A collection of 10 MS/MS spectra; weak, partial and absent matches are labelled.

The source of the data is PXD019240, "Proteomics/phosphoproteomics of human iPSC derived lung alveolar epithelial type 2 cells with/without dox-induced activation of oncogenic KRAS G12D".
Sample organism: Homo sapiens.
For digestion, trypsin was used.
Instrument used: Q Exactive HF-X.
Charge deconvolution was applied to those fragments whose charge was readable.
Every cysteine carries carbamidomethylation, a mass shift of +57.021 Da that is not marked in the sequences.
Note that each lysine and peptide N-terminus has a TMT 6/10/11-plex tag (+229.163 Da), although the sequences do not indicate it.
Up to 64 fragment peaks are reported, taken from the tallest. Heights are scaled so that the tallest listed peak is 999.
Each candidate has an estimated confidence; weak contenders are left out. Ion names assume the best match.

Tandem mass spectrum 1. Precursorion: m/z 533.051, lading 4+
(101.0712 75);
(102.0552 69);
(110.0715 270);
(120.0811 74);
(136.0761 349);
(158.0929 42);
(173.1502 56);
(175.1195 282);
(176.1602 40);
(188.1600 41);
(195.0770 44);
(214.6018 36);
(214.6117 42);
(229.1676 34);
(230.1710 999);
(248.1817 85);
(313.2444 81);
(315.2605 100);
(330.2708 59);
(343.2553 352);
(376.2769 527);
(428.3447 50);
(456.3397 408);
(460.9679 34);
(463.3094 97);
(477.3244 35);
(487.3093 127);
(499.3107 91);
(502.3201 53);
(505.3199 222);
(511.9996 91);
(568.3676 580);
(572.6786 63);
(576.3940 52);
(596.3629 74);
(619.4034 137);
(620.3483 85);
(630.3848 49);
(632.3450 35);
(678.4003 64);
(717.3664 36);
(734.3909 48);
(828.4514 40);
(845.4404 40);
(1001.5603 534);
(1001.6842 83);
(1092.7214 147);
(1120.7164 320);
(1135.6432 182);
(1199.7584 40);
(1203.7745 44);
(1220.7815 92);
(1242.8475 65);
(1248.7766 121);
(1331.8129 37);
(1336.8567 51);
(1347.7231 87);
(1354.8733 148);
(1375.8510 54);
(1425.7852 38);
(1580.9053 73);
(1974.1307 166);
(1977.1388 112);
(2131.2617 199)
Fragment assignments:
376.2769,y1
505.3199,y2
620.3483,y3
734.3909,y4
343.2553,b1
456.3397,b2
619.4034,b3
1120.7164,b6
1248.7766,b7
487.3093,y2-H2O
717.3664,y4-NH3
1331.8129,b8-CH4SO
315.2605,a1
428.3447,a2
1092.7214,a6
1220.7815,a7
502.3201,int SGK
101.0712,immonium Q
102.0552,immonium E
136.0761,immonium Y
230.1710,intact tag
Possible peptides: {"LIYSGKQM[Oxidation]NDEK": "very strong, 99%"}
Elemental formula: C85[13C]12H160N19[15N]3O28S; Theoretical neutral mass: 2128.1807 Da; Protein's organism: Homo sapiens; Measured neutral mass: 2128.175 Da

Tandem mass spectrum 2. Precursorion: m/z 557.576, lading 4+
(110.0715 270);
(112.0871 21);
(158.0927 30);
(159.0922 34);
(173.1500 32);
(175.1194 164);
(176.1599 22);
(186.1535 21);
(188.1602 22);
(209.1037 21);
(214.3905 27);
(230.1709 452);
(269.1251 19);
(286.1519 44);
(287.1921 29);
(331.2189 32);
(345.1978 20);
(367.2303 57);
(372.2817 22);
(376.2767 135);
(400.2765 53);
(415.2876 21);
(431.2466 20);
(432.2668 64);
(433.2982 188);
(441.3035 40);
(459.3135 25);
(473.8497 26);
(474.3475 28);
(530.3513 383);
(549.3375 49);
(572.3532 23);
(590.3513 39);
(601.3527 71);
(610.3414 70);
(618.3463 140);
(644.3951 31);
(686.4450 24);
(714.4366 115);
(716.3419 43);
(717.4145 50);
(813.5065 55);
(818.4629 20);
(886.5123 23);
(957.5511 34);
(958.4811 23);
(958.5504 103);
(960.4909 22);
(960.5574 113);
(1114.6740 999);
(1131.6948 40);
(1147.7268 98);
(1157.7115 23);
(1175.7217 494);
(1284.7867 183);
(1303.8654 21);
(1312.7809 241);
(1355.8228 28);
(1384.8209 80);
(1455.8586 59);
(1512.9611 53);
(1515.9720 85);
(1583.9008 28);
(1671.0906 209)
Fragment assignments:
376.2767,y1
433.2982,y2
530.3513,y3
644.3951,y4
331.2189,b1
432.2668,b2
618.3463,b3
717.4145,b4
818.4629,b5
1175.7217,b6
1312.7809,b7
1583.9008,b10
415.2876,y2-H2O
1157.7115,b6-H2O
590.3513,a3
1147.7268,a6
1284.7867,a7
269.1251,int NPG
110.0715,immonium H
159.0922,immonium W
230.1709,intact tag
Possible peptides: {"TTWVTKHAAENPGK": "very strong, 99%"}
Elemental formula: C92[13C]12H166N23[15N]3O27; Theoretical neutral mass: 2226.2729 Da; Protein's organism: Homo sapiens; Measured neutral mass: 2226.275 Da

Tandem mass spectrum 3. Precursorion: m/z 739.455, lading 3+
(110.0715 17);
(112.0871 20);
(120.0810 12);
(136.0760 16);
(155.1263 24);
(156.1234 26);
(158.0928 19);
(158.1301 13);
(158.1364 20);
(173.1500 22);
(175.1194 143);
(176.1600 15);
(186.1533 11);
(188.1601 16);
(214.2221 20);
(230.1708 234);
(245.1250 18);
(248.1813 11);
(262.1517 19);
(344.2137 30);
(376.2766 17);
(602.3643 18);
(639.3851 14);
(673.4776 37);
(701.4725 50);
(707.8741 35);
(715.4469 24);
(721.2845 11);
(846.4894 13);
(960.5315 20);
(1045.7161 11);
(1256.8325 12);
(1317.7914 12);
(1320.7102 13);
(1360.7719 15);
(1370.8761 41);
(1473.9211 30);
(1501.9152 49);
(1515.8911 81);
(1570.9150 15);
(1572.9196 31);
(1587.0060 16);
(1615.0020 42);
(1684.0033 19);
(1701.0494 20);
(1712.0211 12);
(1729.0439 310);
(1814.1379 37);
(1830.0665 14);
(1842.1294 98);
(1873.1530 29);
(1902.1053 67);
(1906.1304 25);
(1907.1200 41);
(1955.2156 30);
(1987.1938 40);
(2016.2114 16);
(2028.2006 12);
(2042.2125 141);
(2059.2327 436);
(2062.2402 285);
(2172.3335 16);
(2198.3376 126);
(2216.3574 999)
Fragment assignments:
175.1194,y1
262.1517,y2
602.3643,y5
715.4469,y6
846.4894,y7
960.5315,y8
1317.7914,y9
1515.8911,y11
1873.1530,y12
344.2137,b1
701.4725,b2
1256.8325,b5
1370.8761,b6
1501.9152,b7
1615.0020,b8
1729.0439,b9
1842.1294,b10
1955.2156,b11
158.0928,y1-NH3
245.1250,y2-NH3
1712.0211,b9-NH3
673.4776,a2
1473.9211,a7
1587.0060,a8
1701.0494,a9
1814.1379,a10
2216.3574,precursor
112.0871,immonium R-NH3
230.1708,intact tag
Possible peptides: {"NKPTKNMINIISR": "very strong, 99%"}
Elemental formula: C89[13C]12H177N24[15N]3O25S; Theoretical neutral mass: 2215.3443 Da; Protein's organism: Homo sapiens; Measured neutral mass: 2215.343 Da

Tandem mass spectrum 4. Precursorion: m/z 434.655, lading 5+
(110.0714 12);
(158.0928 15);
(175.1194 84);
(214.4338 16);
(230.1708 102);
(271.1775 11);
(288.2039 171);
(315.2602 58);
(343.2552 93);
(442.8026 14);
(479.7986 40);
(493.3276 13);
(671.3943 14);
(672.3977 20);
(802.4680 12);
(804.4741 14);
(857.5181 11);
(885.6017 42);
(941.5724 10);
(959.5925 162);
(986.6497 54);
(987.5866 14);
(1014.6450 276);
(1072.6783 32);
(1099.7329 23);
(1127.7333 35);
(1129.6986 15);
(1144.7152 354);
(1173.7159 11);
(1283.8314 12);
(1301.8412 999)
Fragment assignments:
175.1194,y1
288.2039,y2
343.2552,b1
158.0928,y1-NH3
271.1775,y2-NH3
1129.6986,y7-NH3
315.2602,a1
110.0714,immonium H
230.1708,intact tag
Possible peptides: {"LHLM[Oxidation]PEGKHNLHLR": "weak, 60%"}
Measured neutral mass: 2168.239 Da

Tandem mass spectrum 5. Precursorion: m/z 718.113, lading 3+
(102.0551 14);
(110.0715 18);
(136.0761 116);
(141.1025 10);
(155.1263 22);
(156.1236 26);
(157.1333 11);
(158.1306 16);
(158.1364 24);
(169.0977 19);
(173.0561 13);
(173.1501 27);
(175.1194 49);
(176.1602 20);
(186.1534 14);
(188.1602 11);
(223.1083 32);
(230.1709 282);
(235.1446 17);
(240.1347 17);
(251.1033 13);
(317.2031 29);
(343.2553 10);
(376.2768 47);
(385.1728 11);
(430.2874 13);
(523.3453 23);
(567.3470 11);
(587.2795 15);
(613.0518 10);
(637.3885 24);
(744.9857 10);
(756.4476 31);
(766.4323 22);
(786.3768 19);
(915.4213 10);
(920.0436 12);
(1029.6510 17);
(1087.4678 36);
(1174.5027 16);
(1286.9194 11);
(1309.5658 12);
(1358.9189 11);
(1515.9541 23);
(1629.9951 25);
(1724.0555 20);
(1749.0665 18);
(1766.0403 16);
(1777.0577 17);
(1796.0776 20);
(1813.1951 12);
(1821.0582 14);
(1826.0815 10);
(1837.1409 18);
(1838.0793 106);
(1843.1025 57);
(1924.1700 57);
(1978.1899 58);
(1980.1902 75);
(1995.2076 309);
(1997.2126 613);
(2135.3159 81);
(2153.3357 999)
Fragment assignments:
376.2768,y1
523.3453,y2
637.3885,y3
766.4323,y4
317.2031,b1
430.2874,b2
1029.6510,b5
1515.9541,b7
1629.9951,b8
1777.0577,b9
1749.0665,a9
102.0551,immonium E
230.1709,intact tag
Possible peptides: {"SLNKQKENFK": "strong, 90%"}
Elemental formula: C86[13C]16H170N20[15N]4O25; Theoretical neutral mass: 2151.3187 Da; Measured neutral mass: 2151.317 Da

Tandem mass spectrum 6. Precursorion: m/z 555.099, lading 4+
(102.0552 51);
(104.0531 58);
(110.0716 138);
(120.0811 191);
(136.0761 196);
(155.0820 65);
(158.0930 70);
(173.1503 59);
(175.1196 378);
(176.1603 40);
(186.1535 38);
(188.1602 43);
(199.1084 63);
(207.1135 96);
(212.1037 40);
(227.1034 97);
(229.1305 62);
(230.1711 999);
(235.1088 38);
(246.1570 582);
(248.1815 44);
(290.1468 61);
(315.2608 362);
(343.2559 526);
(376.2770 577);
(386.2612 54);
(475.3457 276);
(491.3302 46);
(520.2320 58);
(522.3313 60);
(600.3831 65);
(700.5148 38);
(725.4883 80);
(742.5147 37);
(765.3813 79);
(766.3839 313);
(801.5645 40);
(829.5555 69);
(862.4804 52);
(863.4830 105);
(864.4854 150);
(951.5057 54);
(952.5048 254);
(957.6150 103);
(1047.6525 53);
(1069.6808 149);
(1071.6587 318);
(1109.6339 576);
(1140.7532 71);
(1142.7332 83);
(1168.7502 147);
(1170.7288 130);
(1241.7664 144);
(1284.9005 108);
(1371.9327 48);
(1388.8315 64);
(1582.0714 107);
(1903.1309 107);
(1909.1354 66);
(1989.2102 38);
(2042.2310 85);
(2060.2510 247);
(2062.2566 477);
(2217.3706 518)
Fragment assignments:
175.1196,y1
742.5147,y4
1047.6525,y7
343.2559,b1
700.5148,b2
829.5555,b3
957.6150,b4
1071.6587,b5
1170.7288,b6
1241.7664,b7
1388.8315,b8
158.0930,y1-NH3
725.4883,y4-NH3
315.2608,a1
801.5645,a3
1142.7332,a6
2217.3706,precursor
102.0552,immonium E
120.0811,immonium F
230.1711,intact tag
Possible peptides: {"LKEQNVAFSPLKR": "very strong, 99%"}
Elemental formula: C93[13C]12H176N23[15N]3O25; Theoretical neutral mass: 2216.3614 Da; Protein's organism: Homo sapiens; Measured neutral mass: 2216.367 Da

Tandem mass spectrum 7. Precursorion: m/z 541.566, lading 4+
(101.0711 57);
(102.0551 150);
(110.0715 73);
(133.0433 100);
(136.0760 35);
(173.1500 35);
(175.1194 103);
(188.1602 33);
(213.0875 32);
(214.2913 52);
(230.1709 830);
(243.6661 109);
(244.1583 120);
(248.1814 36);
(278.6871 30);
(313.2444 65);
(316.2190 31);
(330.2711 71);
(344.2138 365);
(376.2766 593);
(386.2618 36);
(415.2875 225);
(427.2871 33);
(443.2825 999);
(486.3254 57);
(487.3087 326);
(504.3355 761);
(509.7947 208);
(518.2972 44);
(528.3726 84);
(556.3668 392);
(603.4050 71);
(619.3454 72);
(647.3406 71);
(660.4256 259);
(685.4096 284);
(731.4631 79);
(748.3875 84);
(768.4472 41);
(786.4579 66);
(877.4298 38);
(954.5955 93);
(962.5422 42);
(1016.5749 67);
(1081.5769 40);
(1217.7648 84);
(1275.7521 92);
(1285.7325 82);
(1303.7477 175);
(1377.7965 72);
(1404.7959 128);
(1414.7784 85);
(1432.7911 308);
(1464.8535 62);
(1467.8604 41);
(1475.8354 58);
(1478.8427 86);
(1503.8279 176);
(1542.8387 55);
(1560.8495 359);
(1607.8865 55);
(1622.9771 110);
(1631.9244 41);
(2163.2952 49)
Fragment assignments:
376.2766,y1
504.3355,y2
603.4050,y3
660.4256,y4
731.4631,y5
1217.7648,y7
1377.7965,y8
1478.8427,y9
1607.8865,y10
344.2138,b1
443.2825,b2
556.3668,b3
685.4096,b4
786.4579,b5
1303.7477,b7
1432.7911,b8
1503.8279,b9
1560.8495,b10
486.3254,y2-H2O
487.3087,y2-NH3
244.1583,y2-NH3^2+
768.4472,b5-H2O
1285.7325,b7-H2O
1414.7784,b8-H2O
1542.8387,b10-H2O
316.2190,a1
415.2875,a2
528.3726,a3
1275.7521,a7
1404.7959,a8
1475.8354,a9
518.2972,int CK
619.3454,int TCK
647.3406,int CKE
748.3875,int ETCK
101.0711,immonium Q
102.0551,immonium E
133.0433,immonium C(cam)
230.1709,intact tag
Possible peptides: {"NVIETCKEAGVQK": "very strong, 99%"}
Elemental formula: C85[13C]12H166N21[15N]3O28S; Theoretical neutral mass: 2162.2338 Da; Protein's organism: Homo sapiens; Measured neutral mass: 2162.235 Da

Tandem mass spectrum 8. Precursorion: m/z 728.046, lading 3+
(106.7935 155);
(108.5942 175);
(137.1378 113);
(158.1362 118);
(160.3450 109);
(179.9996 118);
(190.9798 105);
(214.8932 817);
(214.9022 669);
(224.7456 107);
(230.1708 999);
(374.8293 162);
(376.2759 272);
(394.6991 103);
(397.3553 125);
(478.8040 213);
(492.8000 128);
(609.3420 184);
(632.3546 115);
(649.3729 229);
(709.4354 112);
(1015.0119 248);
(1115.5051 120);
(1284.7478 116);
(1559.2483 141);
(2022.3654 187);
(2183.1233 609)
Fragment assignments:
376.2759,y1
649.3729,y4
492.8000,b4^2+
632.3546,y4-NH3
230.1708,intact tag
Possible peptides: {"SKYFTCQCGSEK": "strong, 90%"}
Elemental formula: C86[13C]12H155N20[15N]3O28S2; Theoretical neutral mass: 2181.1167 Da; Protein's organism: Homo sapiens; Measured neutral mass: 2181.116 Da

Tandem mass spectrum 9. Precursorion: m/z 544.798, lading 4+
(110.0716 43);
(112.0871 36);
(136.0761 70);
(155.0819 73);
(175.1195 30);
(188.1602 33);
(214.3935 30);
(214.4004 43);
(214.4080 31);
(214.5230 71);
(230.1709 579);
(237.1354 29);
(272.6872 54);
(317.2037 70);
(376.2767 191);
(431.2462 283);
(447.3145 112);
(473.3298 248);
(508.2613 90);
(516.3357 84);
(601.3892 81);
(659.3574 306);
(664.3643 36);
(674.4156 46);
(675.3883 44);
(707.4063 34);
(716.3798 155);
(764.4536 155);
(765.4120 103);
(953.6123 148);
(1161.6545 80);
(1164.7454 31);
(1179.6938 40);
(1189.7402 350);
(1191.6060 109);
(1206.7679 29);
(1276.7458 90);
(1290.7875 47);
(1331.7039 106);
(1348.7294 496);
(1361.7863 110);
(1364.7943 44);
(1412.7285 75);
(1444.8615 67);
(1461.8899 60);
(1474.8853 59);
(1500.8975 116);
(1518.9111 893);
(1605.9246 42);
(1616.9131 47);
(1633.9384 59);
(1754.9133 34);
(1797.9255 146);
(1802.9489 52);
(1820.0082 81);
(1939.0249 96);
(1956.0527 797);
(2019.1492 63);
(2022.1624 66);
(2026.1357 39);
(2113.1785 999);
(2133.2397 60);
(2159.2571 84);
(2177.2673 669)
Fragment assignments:
376.2767,y1
447.3145,y2
272.6872,y3^2+
601.3892,y4
764.4536,y5
508.2613,b2
664.3643,b3
1412.7285,b7
1348.7294,b7-CH4SO
112.0871,immonium R-NH3
136.0761,immonium Y
230.1709,intact tag
Possible peptides: {"YDREM[Oxidation]KDYGPAK": "strong, 90%"}
Elemental formula: C88[13C]12H157N20[15N]3O28S; Theoretical neutral mass: 2175.1603 Da; Protein's organism: Homo sapiens; Measured neutral mass: 2175.163 Da

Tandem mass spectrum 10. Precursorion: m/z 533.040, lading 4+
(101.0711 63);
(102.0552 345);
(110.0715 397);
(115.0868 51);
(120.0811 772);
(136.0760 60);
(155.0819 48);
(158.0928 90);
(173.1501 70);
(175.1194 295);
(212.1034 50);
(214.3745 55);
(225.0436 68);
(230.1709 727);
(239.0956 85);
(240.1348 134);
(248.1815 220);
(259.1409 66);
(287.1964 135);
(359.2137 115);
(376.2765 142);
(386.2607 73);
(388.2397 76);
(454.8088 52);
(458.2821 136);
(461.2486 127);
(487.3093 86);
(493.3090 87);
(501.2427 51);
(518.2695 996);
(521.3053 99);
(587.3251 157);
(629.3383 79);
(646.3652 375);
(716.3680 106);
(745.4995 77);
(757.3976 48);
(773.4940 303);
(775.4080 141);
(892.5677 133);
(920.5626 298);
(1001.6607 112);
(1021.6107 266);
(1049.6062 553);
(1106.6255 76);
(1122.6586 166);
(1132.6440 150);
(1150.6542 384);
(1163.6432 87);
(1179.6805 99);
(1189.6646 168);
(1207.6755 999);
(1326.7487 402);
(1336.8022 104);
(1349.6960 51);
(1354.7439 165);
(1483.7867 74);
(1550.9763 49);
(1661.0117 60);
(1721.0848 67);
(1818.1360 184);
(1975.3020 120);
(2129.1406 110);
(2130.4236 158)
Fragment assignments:
376.2765,y1
1150.6542,y7
1483.7867,y10
458.2821,b2
646.3652,b4
1132.6440,y7-H2O
2129.1406,precursor
230.1709,intact tag
Possible peptides: {"LDTSTMTWTLICTK": "strong, 90%"}
Elemental formula: C88[13C]8H159N19[15N]2O28S2; Theoretical neutral mass: 2128.1314 Da; Protein's organism: Homo sapiens; Measured neutral mass: 2128.131 Da